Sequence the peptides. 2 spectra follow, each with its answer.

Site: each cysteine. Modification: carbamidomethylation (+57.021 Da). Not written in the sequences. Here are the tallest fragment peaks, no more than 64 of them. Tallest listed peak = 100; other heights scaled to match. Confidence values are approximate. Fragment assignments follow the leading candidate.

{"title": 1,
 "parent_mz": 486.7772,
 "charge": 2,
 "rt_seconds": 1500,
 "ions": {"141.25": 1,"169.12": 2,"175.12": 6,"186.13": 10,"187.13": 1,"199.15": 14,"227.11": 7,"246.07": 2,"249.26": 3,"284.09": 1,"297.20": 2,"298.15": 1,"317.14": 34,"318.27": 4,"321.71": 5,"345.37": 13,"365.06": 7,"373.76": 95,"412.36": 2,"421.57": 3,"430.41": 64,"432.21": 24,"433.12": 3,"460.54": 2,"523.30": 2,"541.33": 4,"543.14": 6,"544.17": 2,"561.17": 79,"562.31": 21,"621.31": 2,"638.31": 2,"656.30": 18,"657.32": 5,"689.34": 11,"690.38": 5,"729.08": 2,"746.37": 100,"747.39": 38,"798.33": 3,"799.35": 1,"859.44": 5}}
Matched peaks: 175.12 = y1, 246.07 = y2, 317.14 = y3, 432.21 = y4, 561.17 = y5, 689.34 = y6, 345.37 = y6++, 746.37 = y7, 373.76 = y7++, 859.44 = y8, 430.41 = y8++, 227.11 = b2, 412.36 = b4, 541.33 = b5, 656.30 = b6, 798.33 = b8, 543.14 = y5-H2O, 523.30 = b5-H2O, 638.31 = b6-H2O, 199.15 = a2, 433.12 = y4 isotope, 562.31 = y5 isotope, 657.32 = b6 isotope, 690.38 = y6 isotope, 747.39 = y7 isotope, 799.35 = b8 isotope
Sequence: LLGKEDAAR
ID confidence: 99%
Other possibilities: nothing close
Monoisotopic mass: 971.5400 Da; Error: -0.2 ppm; Source protein: Sequestosome-1 (SQSTM1, Q13501); Residues the ladder does not order: none

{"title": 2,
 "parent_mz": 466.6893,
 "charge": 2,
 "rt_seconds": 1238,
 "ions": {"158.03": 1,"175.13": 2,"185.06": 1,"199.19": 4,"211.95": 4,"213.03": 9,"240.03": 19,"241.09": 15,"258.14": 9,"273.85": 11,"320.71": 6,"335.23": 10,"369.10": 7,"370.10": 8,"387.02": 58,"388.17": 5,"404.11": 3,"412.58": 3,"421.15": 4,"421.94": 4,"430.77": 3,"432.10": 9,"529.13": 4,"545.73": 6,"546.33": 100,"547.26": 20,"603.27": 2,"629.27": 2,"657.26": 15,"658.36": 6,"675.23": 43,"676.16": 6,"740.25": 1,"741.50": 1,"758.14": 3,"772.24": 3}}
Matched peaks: 175.13 = y1, 335.23 = y2, 546.33 = y4, 273.85 = y4++, 675.23 = y5, 772.24 = y6, 258.14 = b2, 758.14 = b6, 432.10 = y3-NH3, 529.13 = y4-NH3, 657.26 = y5-H2O, 240.03 = b2-H2O, 369.10 = b3-H2O, 740.25 = b6-H2O, 387.02 = b3 or y6++, 547.26 = y4 isotope, 676.16 = y5 isotope
Sequence: CPEPNCR
ID confidence: 99%
Other possibilities: nothing close
Monoisotopic mass: 931.3640 Da; Error: +0.0 ppm; Source protein: E3 ubiquitin-protein ligase RNF31 (RNF31, Q96EP0); Residues the ladder does not order: P4-N5

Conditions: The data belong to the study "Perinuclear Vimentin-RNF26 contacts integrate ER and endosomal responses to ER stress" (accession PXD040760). Sample origin: Homo sapiens. Proteolytic enzyme: trypsin. Measured on LTQ FT Ultra (CID). Fragment m/z values are accurate only to about 0.5.